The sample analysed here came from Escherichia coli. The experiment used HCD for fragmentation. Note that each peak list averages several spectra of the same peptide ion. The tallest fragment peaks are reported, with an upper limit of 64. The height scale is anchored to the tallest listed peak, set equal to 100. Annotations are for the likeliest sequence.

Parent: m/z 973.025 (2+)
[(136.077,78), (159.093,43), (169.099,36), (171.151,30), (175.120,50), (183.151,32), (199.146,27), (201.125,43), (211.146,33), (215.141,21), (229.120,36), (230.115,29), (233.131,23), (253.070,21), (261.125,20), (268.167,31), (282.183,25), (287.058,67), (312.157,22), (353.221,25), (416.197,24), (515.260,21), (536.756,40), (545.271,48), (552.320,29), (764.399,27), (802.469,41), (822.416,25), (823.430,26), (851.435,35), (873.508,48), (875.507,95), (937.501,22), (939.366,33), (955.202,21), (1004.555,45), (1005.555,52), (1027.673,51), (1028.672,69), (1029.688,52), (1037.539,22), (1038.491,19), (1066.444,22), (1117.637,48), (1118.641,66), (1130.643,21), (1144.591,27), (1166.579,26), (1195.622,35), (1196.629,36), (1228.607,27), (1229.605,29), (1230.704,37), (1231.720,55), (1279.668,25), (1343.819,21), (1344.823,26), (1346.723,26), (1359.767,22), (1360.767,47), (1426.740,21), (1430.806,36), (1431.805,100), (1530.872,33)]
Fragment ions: y1 +R at 175.120; y7 at 875.507; y8 +E at 1004.555; y9 +L at 1117.637; y11 +EL at 1359.767; y12 +A at 1430.806; b4 at 416.197; int TGA at 230.115; immonium Y at 136.077; immonium W at 159.093; y8 M+1 at 1005.555; y9 M+1 at 1118.641
ID: WTGAVAELLEPLYDVLR (confident)
PTMs: none
Monoisotopic mass: 1944.0357 Da
Intensity explained: 25%
Stretches of unproven order: W1-A4, E7-L8, P11-L16